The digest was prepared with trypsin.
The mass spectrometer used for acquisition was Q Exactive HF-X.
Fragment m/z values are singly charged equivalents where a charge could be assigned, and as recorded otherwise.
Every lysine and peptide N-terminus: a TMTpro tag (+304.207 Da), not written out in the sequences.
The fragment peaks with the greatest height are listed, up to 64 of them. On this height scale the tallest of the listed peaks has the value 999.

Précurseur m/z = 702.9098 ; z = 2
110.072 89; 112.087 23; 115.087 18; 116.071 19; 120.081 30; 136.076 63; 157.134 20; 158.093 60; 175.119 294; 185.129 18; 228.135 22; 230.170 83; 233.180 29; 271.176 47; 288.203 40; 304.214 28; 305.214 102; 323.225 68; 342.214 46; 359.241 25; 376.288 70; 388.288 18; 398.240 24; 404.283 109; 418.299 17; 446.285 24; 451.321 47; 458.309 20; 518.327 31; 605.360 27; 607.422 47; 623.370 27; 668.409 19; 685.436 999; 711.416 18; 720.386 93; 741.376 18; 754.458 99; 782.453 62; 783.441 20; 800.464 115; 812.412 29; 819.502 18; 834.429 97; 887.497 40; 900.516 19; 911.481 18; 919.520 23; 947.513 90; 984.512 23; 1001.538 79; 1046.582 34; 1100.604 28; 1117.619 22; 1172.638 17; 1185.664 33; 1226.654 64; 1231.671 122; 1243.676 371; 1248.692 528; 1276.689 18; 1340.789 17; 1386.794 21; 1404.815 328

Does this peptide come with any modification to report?
No, none to report.

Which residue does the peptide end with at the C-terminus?
The residue is arginine (R).

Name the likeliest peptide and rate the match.
VNSDGGLVALR
Posterior probability: 0.99

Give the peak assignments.
175.119  y1
288.203  y2
359.241  y3
458.309  y4
685.436  y7
800.464  y8
887.497  y9
1001.538  y10
404.283  b1
518.327  b2
605.360  b3
720.386  b4
834.429  b6
947.513  b7
1046.582  b8
1117.619  b9
158.093  y1-NH3
271.176  y2-NH3
342.214  y3-NH3
668.409  y7-NH3
782.453  y8-H2O
783.441  y8-NH3
984.512  y10-NH3
376.288  a1
919.520  a7
1404.815  p
157.134  internal AL-CO
185.129  internal AL
228.135  internal GGL
112.087  imm R-NH3
305.214  tag ion

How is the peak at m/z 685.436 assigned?
m/z 685.436, ion y7, the last 7 residues (GGLVALR), charge 1+.

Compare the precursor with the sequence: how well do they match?
Calculation gives m/z 702.9101, hence an error of -0.5 ppm.

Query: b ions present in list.
b1, b2, b3, b4, b6, b7, b8 and b9.

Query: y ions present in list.
y1, y2, y3, y4, y7, y8, y9 and y10.